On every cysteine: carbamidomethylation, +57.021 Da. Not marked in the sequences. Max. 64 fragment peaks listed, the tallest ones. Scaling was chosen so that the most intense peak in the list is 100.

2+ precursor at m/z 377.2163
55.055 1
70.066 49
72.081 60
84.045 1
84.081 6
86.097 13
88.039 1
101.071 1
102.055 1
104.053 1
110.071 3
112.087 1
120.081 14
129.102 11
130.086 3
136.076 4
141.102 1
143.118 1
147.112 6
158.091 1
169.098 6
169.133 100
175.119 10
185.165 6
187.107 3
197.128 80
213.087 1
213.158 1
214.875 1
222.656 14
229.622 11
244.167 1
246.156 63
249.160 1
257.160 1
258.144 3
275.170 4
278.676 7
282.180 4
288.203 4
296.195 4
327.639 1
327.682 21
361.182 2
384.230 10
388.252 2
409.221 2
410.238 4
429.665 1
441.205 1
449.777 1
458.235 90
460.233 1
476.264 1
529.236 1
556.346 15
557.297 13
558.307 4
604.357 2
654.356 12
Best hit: VPVPDAR (99%)
Formula: C33H56N10O10
Error: -0.1 ppm
Bonds covered: 6 of 6
Precursor neutral mass: 752.418 Da
Identified fragments:
m/z 70.066: imm(P)
m/z 72.081: imm(V)
m/z 88.039: imm(D)
m/z 112.087: imm(R-17)
m/z 158.091: y1-17
m/z 169.133: a2
m/z 175.119: y1
m/z 197.128: b2
m/z 213.087: int(PD)
m/z 229.622: y4(2+)
m/z 246.156: y2
m/z 296.195: b3
m/z 327.682: y6(2+)
m/z 361.182: y3
m/z 441.205: y4-17
m/z 458.235: y4
m/z 557.297: y5
m/z 654.356: y6

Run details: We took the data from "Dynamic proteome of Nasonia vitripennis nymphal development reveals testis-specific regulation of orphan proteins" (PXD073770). Organism: Nasonia vitripennis. Proteolytic enzyme: trypsin. The instrument was Q Exactive HF.